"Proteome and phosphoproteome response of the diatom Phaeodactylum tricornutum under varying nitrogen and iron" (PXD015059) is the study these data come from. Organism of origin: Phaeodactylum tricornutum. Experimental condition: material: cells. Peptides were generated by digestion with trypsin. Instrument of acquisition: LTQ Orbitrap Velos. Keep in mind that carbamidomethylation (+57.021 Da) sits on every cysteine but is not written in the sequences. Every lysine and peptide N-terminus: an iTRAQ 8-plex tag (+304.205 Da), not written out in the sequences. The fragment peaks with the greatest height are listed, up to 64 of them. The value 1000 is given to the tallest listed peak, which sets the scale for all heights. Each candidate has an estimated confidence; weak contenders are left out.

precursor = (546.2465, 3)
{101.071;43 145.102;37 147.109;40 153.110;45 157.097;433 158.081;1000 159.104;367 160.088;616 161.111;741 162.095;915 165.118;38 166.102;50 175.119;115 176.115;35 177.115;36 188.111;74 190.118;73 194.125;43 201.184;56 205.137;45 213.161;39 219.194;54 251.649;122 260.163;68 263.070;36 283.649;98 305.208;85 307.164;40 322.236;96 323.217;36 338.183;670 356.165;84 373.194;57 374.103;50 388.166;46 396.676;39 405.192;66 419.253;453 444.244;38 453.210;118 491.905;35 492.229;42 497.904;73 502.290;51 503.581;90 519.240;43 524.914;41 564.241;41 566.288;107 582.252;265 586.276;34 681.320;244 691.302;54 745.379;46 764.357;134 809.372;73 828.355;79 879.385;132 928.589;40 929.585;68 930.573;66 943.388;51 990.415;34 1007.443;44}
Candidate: NM[+15.9949]QDM[+15.9949]VEDYR
ID confidence: 0.99
Modified residues: oxidation on M2 and oxidation on M5
Elemental formula: C59[13C]7H105N18[15N]O25S2
Theoretical neutral mass: 1635.7176 Da
Bonds covered: 9 of 9
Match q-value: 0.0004
Protein: Keratin, type II cytoskeletal 1 (KRT1, P04264)
Species: Homo sapiens
Precursor neutral mass: 1635.718 Da
Stretches of unproven order: none
Peak identities: 175.119: y1+ +R, 338.183: y2+ +Y, 453.210: y3+ +D, 582.252: y4+ +E, 681.320: y5+ +V, 828.355: y6+ +M[+15.9949], 943.388: y7+ +D, 419.253: b1+ +N, 566.288: b2+ +M[+15.9949], 809.372: b4+ +QD, 564.241: y4-H2O+, 764.357: y6-CH4SO+, 879.385: y7-CH4SO+, 1007.443: y8-CH4SO+, 502.290: b2-CH4SO+, 745.379: b4-CH4SO+, 524.914: prec-CH4SO+++, 101.071: immonium Q